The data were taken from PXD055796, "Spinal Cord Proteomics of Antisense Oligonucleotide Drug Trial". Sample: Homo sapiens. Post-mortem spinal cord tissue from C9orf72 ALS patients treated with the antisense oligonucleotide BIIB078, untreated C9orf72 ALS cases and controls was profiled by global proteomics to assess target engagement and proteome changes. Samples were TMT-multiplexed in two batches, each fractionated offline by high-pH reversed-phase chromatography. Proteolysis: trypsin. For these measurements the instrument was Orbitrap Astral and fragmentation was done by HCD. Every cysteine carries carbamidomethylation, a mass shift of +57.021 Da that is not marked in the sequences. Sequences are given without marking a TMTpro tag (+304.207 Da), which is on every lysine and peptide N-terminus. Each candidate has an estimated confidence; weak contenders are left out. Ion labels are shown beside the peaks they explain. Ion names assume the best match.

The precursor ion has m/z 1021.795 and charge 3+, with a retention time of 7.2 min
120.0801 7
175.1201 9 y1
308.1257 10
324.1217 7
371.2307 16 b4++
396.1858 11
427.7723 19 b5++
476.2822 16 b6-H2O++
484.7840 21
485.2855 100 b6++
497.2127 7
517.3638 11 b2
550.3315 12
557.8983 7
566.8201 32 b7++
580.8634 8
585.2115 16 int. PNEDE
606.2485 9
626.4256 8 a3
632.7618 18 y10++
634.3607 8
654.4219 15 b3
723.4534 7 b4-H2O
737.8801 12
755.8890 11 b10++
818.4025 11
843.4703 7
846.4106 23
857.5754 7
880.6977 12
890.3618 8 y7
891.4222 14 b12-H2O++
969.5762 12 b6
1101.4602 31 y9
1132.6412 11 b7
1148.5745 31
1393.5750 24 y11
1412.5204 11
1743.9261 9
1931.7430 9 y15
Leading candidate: IVHSLDYYNTCEYPNEDEMPNR
Certainty: 99%
Mods: only the fixed ones
Formula: C126[13C]7H196N32[15N]2O45S2
Theoretical neutral mass: 3062.3711 Da
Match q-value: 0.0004
Taxon: Homo sapiens